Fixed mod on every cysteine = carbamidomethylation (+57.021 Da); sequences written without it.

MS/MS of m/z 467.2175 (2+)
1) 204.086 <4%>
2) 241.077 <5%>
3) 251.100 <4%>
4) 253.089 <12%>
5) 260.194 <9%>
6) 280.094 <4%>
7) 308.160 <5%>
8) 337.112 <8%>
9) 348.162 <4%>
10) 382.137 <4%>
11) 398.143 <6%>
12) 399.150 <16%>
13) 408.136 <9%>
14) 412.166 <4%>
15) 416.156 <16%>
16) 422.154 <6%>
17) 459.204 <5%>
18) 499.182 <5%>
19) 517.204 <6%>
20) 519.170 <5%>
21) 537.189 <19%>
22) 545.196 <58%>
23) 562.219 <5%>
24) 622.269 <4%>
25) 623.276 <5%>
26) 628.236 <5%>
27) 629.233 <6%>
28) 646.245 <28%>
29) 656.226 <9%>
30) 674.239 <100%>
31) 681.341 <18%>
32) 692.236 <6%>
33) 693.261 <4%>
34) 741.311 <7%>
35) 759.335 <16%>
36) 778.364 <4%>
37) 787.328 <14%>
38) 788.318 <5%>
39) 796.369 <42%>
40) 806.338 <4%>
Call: HDYEELK [firm, 99%]
PTMs: none
Formula: C41H60N10O15
Theoretical neutral mass: 932.4240 Da
Cleavages seen: 6 of 6
Source protein: Minor tail protein (25, Q9B096)
Residues: 130-136
Measured neutral mass: 932.420 Da
Order not fixed by the main ion series: none
Annotation:
- 253.089: b2
- 260.194: y2
- 398.143: b3-18
- 408.136: internal DYE
- 416.156: b3
- 422.154: internal YEE
- 517.204: a4
- 545.196: b4
- 646.245: a5
- 656.226: b5-18
- 674.239: b5
- 681.341: y5
- 778.364: y6-18
- 787.328: b6
- 796.369: y6

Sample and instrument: Derived from Mycobacterium phage Bxb1. Conditions of this sample: material: purified phage particles; extract: SDS lysate, S-trap tryptic digest. Proteolysis: trypsin. Spectra from timsTOF Pro 2.